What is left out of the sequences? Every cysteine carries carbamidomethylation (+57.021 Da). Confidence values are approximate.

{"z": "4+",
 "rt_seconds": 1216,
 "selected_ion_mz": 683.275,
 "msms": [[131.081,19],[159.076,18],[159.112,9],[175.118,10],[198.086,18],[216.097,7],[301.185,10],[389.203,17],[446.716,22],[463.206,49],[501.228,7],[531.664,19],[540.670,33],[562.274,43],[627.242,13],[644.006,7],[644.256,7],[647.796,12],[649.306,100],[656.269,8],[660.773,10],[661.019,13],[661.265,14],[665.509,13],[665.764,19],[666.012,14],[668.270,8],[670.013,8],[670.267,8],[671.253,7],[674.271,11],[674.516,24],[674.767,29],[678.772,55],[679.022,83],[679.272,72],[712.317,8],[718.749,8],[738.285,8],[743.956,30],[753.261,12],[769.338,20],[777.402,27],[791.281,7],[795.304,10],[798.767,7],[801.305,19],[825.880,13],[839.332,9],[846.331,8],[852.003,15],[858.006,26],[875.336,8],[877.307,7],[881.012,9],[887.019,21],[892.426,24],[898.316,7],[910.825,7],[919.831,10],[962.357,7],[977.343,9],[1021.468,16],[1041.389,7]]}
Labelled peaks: 175.118 = y1 +R | 463.206 = y3 +CQ | 562.274 = y4 +V | 649.306 = y5 +S | 777.402 = y6 +K | 389.203 = y6++ | 892.426 = y7 +D | 446.716 = y7++ | 1021.468 = y8 +E | 647.796 = y10++ +CL | 712.317 = y11++ +E | 769.338 = y12++ +N | 825.880 = y13++ +I | 743.956 = y17+++ | 801.305 = y19+++ +GD | 858.006 = y21+++ +GL | 887.019 = y22+++ +S | 159.076 = b2 +AS | 216.097 = b3 +G | 501.228 = b6 +LGD | 540.670 = b10++ | 718.749 = b13++ +INE | 798.767 = b14++ +C | 919.831 = b16++ +LE | 977.343 = b17++ +D | 1041.389 = b18++ +K | 198.086 = b3-H2O | 531.664 = b10-H2O++ | 910.825 = b16-H2O++ | 131.081 = a2 | 678.772 = parent-H2O++++ | 679.022 = parent-NH3++++ | 679.272 = parent-NH3++++ isotope
Leading candidate: ASGLGDHCEDINECLEDKSVCQR plus a calcium ion in place of two protons (+37.947 Da), site not determined
Certainty: probable, 90%
Competing matches: n/a

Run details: The sample was prepared from Homo sapiens. Sample details: strain: HEK293T; material: recombinant protein purified from conditioned medium; genotype: wild type; protein: LTBP1. Digestion protease: trypsin. The spectra come from Q Exactive, and fragmentation was by HCD.